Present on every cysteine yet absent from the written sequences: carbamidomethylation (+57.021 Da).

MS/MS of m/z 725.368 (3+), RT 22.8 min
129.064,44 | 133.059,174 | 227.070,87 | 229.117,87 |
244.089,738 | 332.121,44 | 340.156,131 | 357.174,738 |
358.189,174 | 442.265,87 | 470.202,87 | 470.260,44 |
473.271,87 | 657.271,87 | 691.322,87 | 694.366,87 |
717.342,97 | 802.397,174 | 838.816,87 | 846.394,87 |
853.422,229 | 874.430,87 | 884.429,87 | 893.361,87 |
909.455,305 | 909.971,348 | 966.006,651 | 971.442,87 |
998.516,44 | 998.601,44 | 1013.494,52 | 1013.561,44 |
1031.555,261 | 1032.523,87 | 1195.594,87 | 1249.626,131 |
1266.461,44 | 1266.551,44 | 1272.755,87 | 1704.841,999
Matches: {"DQLITSEDQLSKVEDANLR": "highly likely"}
Molecular formula: C90H152N26O36 | Theoretical neutral mass: 2173.0863 Da | Explained intensity: 64% | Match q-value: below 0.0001 | Precursor neutral mass: 2173.082 Da | Order taken from the database: D1-Q2, S6-E7, D8-L10, S11-V13, E14-R19
Annotation: [(717.342, "y6"), (1031.555, "y9"), (694.366, "y12++"), (802.397, "y14++"), (1704.841, "y15"), (909.455, "y16++"), (966.006, "y17++"), (244.089, "b2"), (357.174, "b3"), (470.260, "b4"), (227.070, "b2-NH3"), (340.156, "b3-NH3"), (442.265, "a4"), (229.117, "VE internal")]

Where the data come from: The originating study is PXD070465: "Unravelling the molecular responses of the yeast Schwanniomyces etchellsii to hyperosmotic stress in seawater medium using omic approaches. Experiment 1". Sample details: organism: Schwanniomyces etchellsii; strain: CECT 11406; material: yeast cells. The digest was prepared with trypsin. Instrument = TripleTOF 6600+.